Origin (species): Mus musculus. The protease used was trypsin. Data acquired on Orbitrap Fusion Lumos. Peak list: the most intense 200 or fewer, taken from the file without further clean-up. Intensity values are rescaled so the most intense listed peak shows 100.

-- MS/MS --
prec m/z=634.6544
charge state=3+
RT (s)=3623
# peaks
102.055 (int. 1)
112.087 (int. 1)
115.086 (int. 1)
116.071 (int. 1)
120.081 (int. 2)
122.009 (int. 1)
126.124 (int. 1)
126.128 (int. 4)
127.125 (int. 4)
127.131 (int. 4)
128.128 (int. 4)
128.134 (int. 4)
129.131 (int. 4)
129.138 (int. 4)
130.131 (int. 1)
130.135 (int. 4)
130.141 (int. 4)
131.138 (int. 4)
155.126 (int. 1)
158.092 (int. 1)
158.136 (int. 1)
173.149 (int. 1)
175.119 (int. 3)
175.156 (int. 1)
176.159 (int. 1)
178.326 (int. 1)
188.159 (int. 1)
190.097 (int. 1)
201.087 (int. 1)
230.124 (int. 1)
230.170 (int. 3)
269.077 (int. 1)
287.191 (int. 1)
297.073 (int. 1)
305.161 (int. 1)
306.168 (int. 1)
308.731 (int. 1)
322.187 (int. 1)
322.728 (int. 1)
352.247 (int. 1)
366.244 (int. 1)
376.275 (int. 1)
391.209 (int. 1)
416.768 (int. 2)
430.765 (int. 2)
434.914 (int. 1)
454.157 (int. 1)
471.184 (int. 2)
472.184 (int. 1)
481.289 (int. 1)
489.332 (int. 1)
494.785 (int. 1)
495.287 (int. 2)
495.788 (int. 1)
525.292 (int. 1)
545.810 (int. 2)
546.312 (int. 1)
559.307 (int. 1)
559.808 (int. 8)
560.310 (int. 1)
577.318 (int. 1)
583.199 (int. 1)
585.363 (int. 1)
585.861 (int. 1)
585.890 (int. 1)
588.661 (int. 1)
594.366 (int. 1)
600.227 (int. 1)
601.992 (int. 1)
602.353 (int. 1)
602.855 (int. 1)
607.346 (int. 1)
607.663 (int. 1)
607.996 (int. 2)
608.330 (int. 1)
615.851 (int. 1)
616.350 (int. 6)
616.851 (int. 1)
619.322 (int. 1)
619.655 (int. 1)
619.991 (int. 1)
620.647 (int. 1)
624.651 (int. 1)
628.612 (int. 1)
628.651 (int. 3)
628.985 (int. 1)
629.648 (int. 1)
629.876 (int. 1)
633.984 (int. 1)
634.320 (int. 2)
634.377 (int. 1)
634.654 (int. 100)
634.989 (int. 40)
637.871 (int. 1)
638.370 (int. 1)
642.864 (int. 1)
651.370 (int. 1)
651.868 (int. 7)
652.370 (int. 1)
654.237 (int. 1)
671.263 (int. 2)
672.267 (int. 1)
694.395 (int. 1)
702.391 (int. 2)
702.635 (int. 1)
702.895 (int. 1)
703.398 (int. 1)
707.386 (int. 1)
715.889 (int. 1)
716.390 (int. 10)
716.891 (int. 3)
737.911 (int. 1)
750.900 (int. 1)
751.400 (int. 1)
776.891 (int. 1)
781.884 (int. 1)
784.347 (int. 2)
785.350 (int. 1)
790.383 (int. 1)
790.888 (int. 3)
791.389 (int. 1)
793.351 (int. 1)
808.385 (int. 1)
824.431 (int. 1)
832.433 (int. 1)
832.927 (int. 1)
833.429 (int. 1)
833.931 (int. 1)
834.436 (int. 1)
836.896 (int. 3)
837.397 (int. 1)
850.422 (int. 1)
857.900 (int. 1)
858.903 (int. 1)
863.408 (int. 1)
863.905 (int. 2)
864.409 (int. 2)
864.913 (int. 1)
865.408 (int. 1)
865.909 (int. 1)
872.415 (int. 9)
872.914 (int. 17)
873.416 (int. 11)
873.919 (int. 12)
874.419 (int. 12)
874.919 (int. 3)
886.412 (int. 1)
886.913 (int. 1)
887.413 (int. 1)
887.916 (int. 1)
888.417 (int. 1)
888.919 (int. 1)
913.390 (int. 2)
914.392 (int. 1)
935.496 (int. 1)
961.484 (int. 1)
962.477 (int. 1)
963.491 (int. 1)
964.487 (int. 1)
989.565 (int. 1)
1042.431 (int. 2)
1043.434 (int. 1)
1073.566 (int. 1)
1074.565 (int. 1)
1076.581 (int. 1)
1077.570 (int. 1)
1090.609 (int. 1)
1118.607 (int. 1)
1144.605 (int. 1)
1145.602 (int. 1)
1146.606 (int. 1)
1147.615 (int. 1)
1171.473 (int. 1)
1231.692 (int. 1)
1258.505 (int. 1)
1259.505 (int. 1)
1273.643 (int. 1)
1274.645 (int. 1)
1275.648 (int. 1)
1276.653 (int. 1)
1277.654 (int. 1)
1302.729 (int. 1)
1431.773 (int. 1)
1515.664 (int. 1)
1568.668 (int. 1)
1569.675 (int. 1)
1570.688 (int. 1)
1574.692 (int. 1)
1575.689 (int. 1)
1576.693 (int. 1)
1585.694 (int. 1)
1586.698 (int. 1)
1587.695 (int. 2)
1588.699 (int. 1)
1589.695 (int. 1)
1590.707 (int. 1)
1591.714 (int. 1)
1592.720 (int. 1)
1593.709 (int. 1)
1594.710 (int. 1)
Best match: (tmt)-GK(tmt)SEEELAEC(mmts)FR - 99%
Error: -0.8 ppm
Backbone bonds with an ion: 11 of 11
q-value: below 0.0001
From protein: Troponin C, skeletal muscle (Tnnc2, P20801)
Species: Mus musculus
Order not fixed by the main ion series: none
Assigned peaks: 175.119 (y1) | 322.187 (y2) | 471.184 (y3) | 600.227 (y4) | 671.263 (y5) | 784.347 (y6) | 913.390 (y7) | 1042.431 (y8) | 1171.473 (y9) | 1258.505 (y10) | 808.385 (y11^2) | 287.191 (b1) | 322.728 (b2^2) | 366.244 (b3^2) | 430.765 (b4^2) | 989.565 (b5) | 495.287 (b5^2) | 1118.607 (b6) | 559.808 (b6^2) | 1231.692 (b7) | 616.350 (b7^2) | 1302.729 (b8) | 651.868 (b8^2) | 1431.773 (b9) | 716.390 (b9^2) | 790.888 (b10^2) | 158.092 (y1-NH3) | 305.161 (y2-NH3) | 454.157 (y3-NH3) | 583.199 (y4-NH3) | 654.237 (y5-NH3) | 607.346 (b7-H2O^2) | 642.864 (b8-H2O^2) | 707.386 (b9-H2O^2) | 781.884 (b10-H2O^2) | 1090.609 (a6) | 628.651 (prec-H2O^3) | 634.654 (prec^3) | 201.087 (internal AE) | 269.077 (internal C(mmts)F-CO) | 297.073 (internal C(mmts)F) | 102.055 (immonium E) | 112.087 (immonium R-NH3) | 120.081 (immonium F) | 230.170 (cleaved tag) | 126.124 (reporter ion) | 126.128 (reporter ion) | 127.125 (reporter ion) | 127.131 (reporter ion) | 128.128 (reporter ion) | 128.134 (reporter ion) | 129.131 (reporter ion) | 129.138 (reporter ion) | 130.131 (reporter ion) | 130.135 (reporter ion) | 130.141 (reporter ion) | 131.138 (reporter ion) | 472.184 (y3+i) | 495.788 (b5^2+i) | 560.310 (b6^2+i) | 616.851 (b7^2+i) | 628.985 (prec-H2O^3+i) | 634.989 (prec^3+i) | 652.370 (b8^2+i) | 672.267 (y5+i) | 716.891 (b9^2+i) | 785.350 (y6+i) | 791.389 (b10^2+i) | 914.392 (y7+i) | 1043.434 (y8+i) | 1259.505 (y10+i)